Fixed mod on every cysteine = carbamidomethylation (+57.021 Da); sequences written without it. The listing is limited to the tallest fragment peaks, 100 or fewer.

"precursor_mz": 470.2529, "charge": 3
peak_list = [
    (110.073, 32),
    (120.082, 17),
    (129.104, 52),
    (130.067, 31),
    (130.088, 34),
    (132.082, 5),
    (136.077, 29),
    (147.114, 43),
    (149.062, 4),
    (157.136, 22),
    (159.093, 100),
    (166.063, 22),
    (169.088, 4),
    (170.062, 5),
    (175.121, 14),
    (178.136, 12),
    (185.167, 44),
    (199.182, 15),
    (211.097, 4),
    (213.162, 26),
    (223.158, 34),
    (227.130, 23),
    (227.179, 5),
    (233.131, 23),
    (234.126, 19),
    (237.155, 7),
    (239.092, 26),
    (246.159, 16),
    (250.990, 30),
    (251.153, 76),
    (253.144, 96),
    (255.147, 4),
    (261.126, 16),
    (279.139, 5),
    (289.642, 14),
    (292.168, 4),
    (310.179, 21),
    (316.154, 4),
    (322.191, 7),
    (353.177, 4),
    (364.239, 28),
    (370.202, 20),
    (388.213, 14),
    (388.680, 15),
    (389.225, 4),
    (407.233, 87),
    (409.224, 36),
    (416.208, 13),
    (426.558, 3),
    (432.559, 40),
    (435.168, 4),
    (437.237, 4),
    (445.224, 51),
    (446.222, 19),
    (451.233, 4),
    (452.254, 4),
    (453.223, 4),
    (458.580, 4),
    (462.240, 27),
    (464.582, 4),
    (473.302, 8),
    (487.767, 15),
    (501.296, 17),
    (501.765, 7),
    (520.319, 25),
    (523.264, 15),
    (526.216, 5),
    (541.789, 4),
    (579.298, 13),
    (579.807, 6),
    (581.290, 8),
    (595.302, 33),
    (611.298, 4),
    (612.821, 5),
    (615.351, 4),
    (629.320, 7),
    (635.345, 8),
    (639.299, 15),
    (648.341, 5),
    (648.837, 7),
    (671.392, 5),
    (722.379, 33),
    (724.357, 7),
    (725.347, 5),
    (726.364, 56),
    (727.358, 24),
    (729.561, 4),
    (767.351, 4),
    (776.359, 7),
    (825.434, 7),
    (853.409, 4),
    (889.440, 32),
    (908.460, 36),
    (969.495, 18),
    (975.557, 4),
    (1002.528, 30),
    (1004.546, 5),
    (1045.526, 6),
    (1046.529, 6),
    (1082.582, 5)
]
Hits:
  LHLHWSDLPYK | confident, 99%
Modifications: none
Chemical formula: C68H97N17O16
Monoisotopic mass: 1407.7299 Da
Precursor mass error: +4.9 ppm
Protein: Carbonic anhydrase 4 (CA4, P22748)
Order not shown by the fragments: none
Peaks accounted for: {"159.09": "immonium W", "407.23": "y3", "251.15": "b2", "129.10": "y1-H2O", "445.22": "b7²⁺", "147.11": "y1", "432.56": "y10³⁺", "908.46": "y7", "223.16": "a2", "130.09": "y1-NH3", "722.38": "y6", "889.44": "b7", "110.07": "immonium H", "1002.53": "b8", "136.08": "immonium Y", "364.24": "b3", "520.32": "y4", "233.13": "internal-PY-CO", "310.18": "y2", "446.22": "y7-NH3²⁺", "501.30": "b4", "261.13": "internal-PY", "523.26": "y8²⁺", "388.21": "internal-HLH", "635.35": "y5", "473.30": "a4", "501.77": "b8²⁺", "648.84": "y10²⁺ isotope", "1046.53": "y8 isotope", "1045.53": "y8", "579.81": "y9²⁺", "648.34": "y10²⁺", "464.58": "prec-NH3³⁺", "292.17": "y2-H2O", "437.24": "internal-LHW", "389.23": "y3-H2O", "316.15": "internal-SDL", "353.18": "y6-NH3²⁺"}

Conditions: The sample was obtained from Homo sapiens. Peptides were fragmented with HCD.